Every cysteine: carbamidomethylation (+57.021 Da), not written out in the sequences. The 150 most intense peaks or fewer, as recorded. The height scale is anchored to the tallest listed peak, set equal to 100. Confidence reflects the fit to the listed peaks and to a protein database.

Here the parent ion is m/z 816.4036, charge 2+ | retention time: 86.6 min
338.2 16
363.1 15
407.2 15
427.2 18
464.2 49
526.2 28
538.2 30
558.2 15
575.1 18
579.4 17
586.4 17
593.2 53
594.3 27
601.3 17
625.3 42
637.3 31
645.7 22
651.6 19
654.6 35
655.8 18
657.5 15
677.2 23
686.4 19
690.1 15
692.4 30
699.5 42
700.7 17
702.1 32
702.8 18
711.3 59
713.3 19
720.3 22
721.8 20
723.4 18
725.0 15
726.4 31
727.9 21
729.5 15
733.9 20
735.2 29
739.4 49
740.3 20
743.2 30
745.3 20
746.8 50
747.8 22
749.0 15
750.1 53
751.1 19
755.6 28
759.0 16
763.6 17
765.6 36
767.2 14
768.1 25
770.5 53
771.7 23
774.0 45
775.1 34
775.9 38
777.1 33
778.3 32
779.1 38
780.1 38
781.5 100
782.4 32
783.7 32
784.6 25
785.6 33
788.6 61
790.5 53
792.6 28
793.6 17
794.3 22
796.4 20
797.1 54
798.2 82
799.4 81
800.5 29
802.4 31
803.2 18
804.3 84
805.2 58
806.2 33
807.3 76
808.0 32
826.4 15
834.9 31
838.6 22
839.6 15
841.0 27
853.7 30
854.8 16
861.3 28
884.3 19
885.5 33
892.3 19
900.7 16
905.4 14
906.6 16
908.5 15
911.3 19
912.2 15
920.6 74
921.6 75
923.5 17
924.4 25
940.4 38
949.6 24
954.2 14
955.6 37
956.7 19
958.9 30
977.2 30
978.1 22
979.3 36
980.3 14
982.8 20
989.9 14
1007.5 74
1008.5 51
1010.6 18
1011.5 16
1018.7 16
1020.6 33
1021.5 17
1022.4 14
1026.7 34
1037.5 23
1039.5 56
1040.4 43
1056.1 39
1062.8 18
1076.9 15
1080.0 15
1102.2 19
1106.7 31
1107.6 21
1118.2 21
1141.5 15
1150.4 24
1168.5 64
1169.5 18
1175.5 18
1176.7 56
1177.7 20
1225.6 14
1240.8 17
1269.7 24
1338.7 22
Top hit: SFQYVSDLVEGLM(+15.99)K, probability 0.99
PTMs: oxidation on M13
Calculated mass: 1630.7913 Da
Error: +0.8 ppm
Explained intensity: 20%
Bonds covered: 10 of 13
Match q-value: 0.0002
Stretches of unproven order: S1-F2, D7-L8, M13-K14
Matched peaks: 363.1 (b3+) | 407.2 (y3+) | 464.2 (y4+) | 526.2 (b4+) | 593.2 (y5+) | 594.3 (y5+ 13C) | 625.3 (b5+) | 692.4 (y6+) | 699.5 (y12++) | 807.3 (p-H2O++) | 920.6 (y8+) | 940.4 (b8+) | 1007.5 (y9+) | 1008.5 (y9+ 13C) | 1039.5 (b9+) | 1040.4 (b9+ 13C) | 1106.7 (y10+) | 1107.6 (y10+ 13C) | 1168.5 (b10+) | 1169.5 (b10+ 13C) | 1225.6 (b11+) | 1269.7 (y11+) | 1338.7 (b12+)

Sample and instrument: Digestion protease: trypsin. The experiment used CID for fragmentation. Expect fragment mass errors of up to 0.5 m/z.